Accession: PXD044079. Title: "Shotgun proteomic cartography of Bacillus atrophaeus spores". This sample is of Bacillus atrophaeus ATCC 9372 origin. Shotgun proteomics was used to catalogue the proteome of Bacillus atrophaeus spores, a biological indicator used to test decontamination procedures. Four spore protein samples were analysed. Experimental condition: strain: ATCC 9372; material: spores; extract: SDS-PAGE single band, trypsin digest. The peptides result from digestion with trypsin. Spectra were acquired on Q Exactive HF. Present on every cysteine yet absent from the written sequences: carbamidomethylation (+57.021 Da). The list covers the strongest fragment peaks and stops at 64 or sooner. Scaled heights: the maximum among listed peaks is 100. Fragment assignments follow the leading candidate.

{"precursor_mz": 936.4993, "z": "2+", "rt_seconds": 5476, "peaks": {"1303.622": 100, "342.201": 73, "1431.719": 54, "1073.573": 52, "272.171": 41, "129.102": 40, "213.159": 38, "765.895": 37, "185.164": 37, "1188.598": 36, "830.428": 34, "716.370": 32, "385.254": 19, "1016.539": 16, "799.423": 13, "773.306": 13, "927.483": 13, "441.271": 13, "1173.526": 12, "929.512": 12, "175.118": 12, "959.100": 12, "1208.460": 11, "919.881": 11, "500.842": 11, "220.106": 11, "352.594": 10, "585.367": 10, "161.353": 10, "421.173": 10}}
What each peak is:
  175.118 y1
  272.171 y2
  385.254 y3
  585.367 y5
  929.512 y8
  1016.539 y9
  1073.573 y10
  1188.598 y11
  1303.622 y12
  1431.719 y13
  716.370 y13++
  765.895 y14++
  830.428 y15++
  213.159 b2
  342.201 b3
  441.271 b4
  799.423 b7
  185.164 a2
  927.483 parent-H2O++
Likeliest peptide: VIEVKDDGSVNMSLLPR - 0.99
Precursor mass error: +1.0 ppm; Share of listed intensity explained: 81%; From protein: RNA-binding protein (BATR1942_03150, A0ABM5LUR0); Protein positions: 197-213; Species: Bacillus atrophaeus; Neutral mass: 1870.984 Da; Order not shown by the fragments: V1-I2, V10-M12, S13-L14